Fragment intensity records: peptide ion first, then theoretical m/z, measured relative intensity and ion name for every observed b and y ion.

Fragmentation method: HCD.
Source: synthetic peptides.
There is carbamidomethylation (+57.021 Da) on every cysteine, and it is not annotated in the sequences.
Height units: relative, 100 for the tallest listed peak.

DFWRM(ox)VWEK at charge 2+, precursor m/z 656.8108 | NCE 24
pico 147.113 intens. 38.9 [y1]; pico 263.103 intens. 3.1 [b2]; pico 276.155 intens. 28.8 [y2]; pico 462.235 intens. 19.9 [y3]; pico 519.237 intens. 13.2 [b7^2+]
pico 525.763 intens. 9.7 [y7^2+]; pico 599.297 intens. 100.0 [y8^2+]; pico 851.387 intens. 30.4 [b6]; pico 1037.466 intens. 39.6 [b7]; pico 1166.509 intens. 57.5 [b8]

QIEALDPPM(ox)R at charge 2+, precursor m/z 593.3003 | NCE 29
pico 175.119 intens. 15.0 [y1]; pico 242.150 intens. 13.2 [b2]; pico 371.193 intens. 2.8 [b3]; pico 419.207 intens. 2.6 [y3]; pico 442.230 intens. 2.6 [b4]
pico 516.260 intens. 100.0 [y4]; pico 631.287 intens. 9.9 [y5]; pico 744.371 intens. 2.2 [y6]; pico 815.408 intens. 2.6 [y7]; pico 944.451 intens. 2.4 [y8]

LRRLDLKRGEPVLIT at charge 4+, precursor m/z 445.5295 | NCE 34
pico 120.066 intens. 68.2 [y1]; pico 213.650 intens. 2.8 [b3^2+]; pico 233.150 intens. 5.8 [y2]; pico 270.192 intens. 1.9 [b2]; pico 327.706 intens. 40.4 [b5^2+]
pico 351.233 intens. 0.7 [b8^3+]; pico 370.240 intens. 0.8 [b9^3+]; pico 413.254 intens. 24.5 [b10^3+]; pico 426.294 intens. 1.4 [b3]; pico 445.605 intens. 62.1 [b11^3+]
pico 478.628 intens. 100.0 [b12^3+]; pico 516.323 intens. 77.0 [b13^3+]; pico 526.346 intens. 2.5 [b8^2+]; pico 554.018 intens. 7.4 [b14^3+]; pico 554.857 intens. 2.5 [b9^2+]
pico 619.378 intens. 10.2 [b10^2+]; pico 654.405 intens. 5.2 [b5]; pico 667.904 intens. 11.1 [b11^2+]; pico 717.439 intens. 67.3 [b12^2+]; pico 773.981 intens. 25.9 [b13^2+]

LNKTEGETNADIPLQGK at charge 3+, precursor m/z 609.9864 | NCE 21
pico 204.134 intens. 6.0 [y2]; pico 228.134 intens. 7.1 [b2]; pico 271.668 intens. 13.7 [y5^2+]; pico 332.193 intens. 4.6 [y3]; pico 437.219 intens. 7.2 [b8^2+]
pico 478.264 intens. 7.1 [y9^2+]; pico 494.241 intens. 16.7 [b9^2+]; pico 528.788 intens. 7.9 [y10^2+]; pico 529.759 intens. 25.3 [b10^2+]; pico 542.330 intens. 100.0 [y5]
pico 586.320 intens. 4.4 [b5]; pico 587.273 intens. 31.7 [b11^2+]; pico 643.815 intens. 24.6 [b12^2+]; pico 655.414 intens. 19.5 [y6]; pico 770.441 intens. 37.9 [y7]
pico 772.384 intens. 9.0 [b7]; pico 800.912 intens. 7.0 [y15^2+]; pico 841.478 intens. 14.9 [y8]; pico 857.934 intens. 9.2 [y16^2+]; pico 873.431 intens. 8.2 [b8]
pico 955.521 intens. 6.3 [y9]; pico 1173.538 intens. 10.4 [b11]

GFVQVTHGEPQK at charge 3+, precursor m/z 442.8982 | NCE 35
pico 147.113 intens. 72.9 [y1]; pico 205.097 intens. 58.3 [b2]; pico 275.171 intens. 5.8 [y2]; pico 279.648 intens. 9.6 [y5^2+]; pico 348.177 intens. 36.3 [y6^2+]
pico 372.224 intens. 100.0 [y3]; pico 398.701 intens. 29.3 [y7^2+]; pico 448.235 intens. 28.5 [y8^2+]; pico 501.267 intens. 12.6 [y4]; pico 512.265 intens. 43.3 [y9^2+]
pico 558.288 intens. 48.2 [y5]; pico 561.799 intens. 35.3 [y10^2+]; pico 695.347 intens. 29.4 [y6]; pico 796.395 intens. 56.2 [y7]; pico 895.463 intens. 42.8 [y8]

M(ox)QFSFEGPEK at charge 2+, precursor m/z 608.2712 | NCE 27
pico 147.113 intens. 10.6 [y1]; pico 276.101 intens. 71.8 [b2]; pico 276.155 intens. 2.6 [y2]; pico 353.674 intens. 1.4 [y6^2+]; pico 373.208 intens. 14.0 [y3]
pico 397.190 intens. 0.6 [y7^2+]; pico 423.170 intens. 35.1 [b3]; pico 430.230 intens. 58.5 [y4]; pico 470.724 intens. 1.5 [y8^2+]; pico 510.202 intens. 4.7 [b4]
pico 534.753 intens. 1.0 [y9^2+]; pico 559.272 intens. 27.7 [y5]; pico 657.270 intens. 1.0 [b5]; pico 706.341 intens. 24.3 [y6]; pico 786.313 intens. 2.9 [b6]
pico 793.373 intens. 76.3 [y7]; pico 843.334 intens. 1.5 [b7]; pico 940.441 intens. 100.0 [y8]; pico 1068.500 intens. 8.8 [y9]

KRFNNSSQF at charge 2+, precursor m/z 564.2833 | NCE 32
pico 166.086 intens. 60.4 [y1]; pico 285.203 intens. 12.6 [b2]; pico 294.145 intens. 34.1 [y2]; pico 330.682 intens. 4.6 [b5^2+]; pico 374.198 intens. 22.0 [b6^2+]
pico 381.177 intens. 7.5 [y3]; pico 417.714 intens. 44.5 [b7^2+]; pico 432.272 intens. 4.8 [b3]; pico 481.744 intens. 79.2 [b8^2+]; pico 546.315 intens. 22.6 [b4]
pico 660.358 intens. 58.3 [b5]; pico 747.390 intens. 58.9 [b6]; pico 834.422 intens. 100.0 [b7]; pico 962.480 intens. 54.0 [b8]; pico 999.464 intens. 8.6 [y8]

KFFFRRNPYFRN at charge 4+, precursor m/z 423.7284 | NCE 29
pico 133.061 intens. 2.9 [y1]; pico 289.162 intens. 0.8 [y2]; pico 332.856 intens. 0.3 [b7^3+]; pico 348.677 intens. 1.1 [y5^2+]; pico 436.230 intens. 4.5 [y3]
pico 468.584 intens. 0.3 [b10^3+]; pico 472.914 intens. 12.8 [y10^3+]; pico 521.937 intens. 100.0 [y11^3+]; pico 570.307 intens. 0.6 [b4]; pico 599.294 intens. 1.0 [y4]
pico 696.346 intens. 2.3 [y5]

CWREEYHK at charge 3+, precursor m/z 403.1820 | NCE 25
pico 142.589 intens. 1.0 [y2^2+]; pico 147.113 intens. 39.8 [y1]; pico 224.121 intens. 14.1 [y3^2+]; pico 252.113 intens. 9.0 [b3^2+]; pico 284.172 intens. 18.3 [y2]
pico 288.642 intens. 1.4 [y4^2+]; pico 316.634 intens. 7.0 [b4^2+]; pico 347.117 intens. 5.4 [b2]; pico 353.164 intens. 1.3 [y5^2+]; pico 381.155 intens. 11.9 [b5^2+]
pico 431.214 intens. 92.7 [y6^2+]; pico 447.235 intens. 22.1 [y3]; pico 462.687 intens. 3.5 [b6^2+]; pico 503.218 intens. 3.8 [b3]; pico 524.254 intens. 100.0 [y7^2+]
pico 531.217 intens. 32.0 [b7^2+]; pico 576.278 intens. 7.4 [y4]; pico 632.261 intens. 5.4 [b4]; pico 705.320 intens. 6.2 [y5]; pico 761.304 intens. 17.1 [b5]
pico 924.367 intens. 33.3 [b6]